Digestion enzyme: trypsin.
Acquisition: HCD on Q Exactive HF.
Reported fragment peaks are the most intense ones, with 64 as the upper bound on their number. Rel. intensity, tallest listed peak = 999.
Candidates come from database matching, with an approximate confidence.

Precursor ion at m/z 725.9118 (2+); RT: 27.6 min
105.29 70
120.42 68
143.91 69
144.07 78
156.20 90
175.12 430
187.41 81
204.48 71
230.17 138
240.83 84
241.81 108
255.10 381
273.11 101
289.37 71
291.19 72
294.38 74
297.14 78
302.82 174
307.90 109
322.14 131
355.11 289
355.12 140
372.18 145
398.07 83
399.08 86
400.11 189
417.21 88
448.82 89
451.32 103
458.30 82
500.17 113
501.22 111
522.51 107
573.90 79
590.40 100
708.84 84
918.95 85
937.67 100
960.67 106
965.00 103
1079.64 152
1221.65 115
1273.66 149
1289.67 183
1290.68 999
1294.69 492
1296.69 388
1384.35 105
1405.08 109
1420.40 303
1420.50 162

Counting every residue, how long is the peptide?
The peptide is 9 residues long.

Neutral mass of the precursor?
That works out to 1449.809 Da: (m/z − 1.00728) × 2.

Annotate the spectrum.
- 175.12: y1+
- 1079.64: y6+
- 144.07: b1+
- 273.11: b2+
- 372.18: b3+
- 501.22: b4+
- 590.40: y2-NH3+
- 255.10: b2-H2O+

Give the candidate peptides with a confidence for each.
[Acetyl]-TEVEETLK[TMTpro]R
Confidence: 0.99
Close rivals: -

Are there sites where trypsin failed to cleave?
No cut occurred after K8, so the count is 1.

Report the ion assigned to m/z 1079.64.
m/z 1079.64: y6+, the last 6 residues (EETLKR), charge 1+.

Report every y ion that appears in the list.
y1 and y6.

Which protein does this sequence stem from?
Dynein light chain roadblock-type 2 (Dynlrb2, Q9DAJ5), residues 2 to 10.